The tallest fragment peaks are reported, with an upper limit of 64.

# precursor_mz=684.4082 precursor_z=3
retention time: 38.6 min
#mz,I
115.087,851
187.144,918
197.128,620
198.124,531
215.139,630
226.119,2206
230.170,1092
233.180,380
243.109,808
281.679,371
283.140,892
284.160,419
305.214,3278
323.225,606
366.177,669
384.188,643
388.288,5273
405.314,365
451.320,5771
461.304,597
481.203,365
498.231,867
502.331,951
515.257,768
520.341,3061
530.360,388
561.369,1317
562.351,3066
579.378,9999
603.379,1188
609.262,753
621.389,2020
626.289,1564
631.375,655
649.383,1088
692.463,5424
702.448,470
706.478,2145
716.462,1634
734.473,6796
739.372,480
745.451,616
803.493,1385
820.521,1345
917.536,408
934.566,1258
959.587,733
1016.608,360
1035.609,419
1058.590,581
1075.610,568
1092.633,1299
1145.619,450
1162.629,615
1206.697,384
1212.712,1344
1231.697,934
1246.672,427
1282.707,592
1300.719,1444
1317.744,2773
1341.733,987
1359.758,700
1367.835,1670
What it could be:
  ITSK[TMTpro]PQGTNQIQK[TMTpro] [99%]
PTMs: a TMTpro tag on K4 and a TMTpro tag on K13
Monoisotopic mass: 2050.2032 Da
Bond coverage: 9 of 12
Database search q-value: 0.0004
Protein: Splicing factor, arginine/serine-rich 14 (Predicted) (Sugp2, A6KA71)
Measured neutral mass: 2050.203 Da
Interpreted peaks: 451.320 is y1 | 579.378 is y2 | 692.463 is y3 | 820.521 is y4 | 934.566 is y5 | 1035.609 is y6 | 1092.633 is y7 | 1317.744 is y9 | 215.139 is b2 | 734.473 is b4 | 959.587 is b6 | 1016.608 is b7 | 1231.697 is b9 | 1359.758 is b10 | 561.369 is y2-H2O | 562.351 is y2-NH3 | 281.679 is y2-NH3^2+ | 803.493 is y4-NH3 | 917.536 is y5-NH3 | 1075.610 is y7-NH3 | 1300.719 is y9-NH3 | 197.128 is b2-H2O | 284.160 is b3-H2O | 716.462 is b4-H2O | 1341.733 is b10-H2O | 187.144 is a2 | 706.478 is a4 | 198.124 is PQ-CO internal | 226.119 is PQ internal | 243.109 is NQ internal | 283.140 is PQG internal | 384.188 is PQGT internal | 498.231 is PQGTN internal | 502.331 is SK[TMTpro]-H2O internal | 520.341 is SK[TMTpro] internal | 530.360 is K[TMTpro]P internal | 603.379 is TSK[TMTpro]-H2O internal | 621.389 is TSK[TMTpro] internal | 626.289 is PQGTNQ internal | 745.451 is SK[TMTpro]PQ internal | 305.214 is intact tag

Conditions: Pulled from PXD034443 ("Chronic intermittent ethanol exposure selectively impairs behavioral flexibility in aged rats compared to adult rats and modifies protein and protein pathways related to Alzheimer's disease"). Species sampled: Rattus norvegicus. Recorded for this sample: material: hippocampus; time: young adult (8 weeks old at start); tmt mix: ethanol gavage and water gavage rats; fraction: 8. Protease for the digest: trypsin. The mass spectrometer was Q Exactive HF.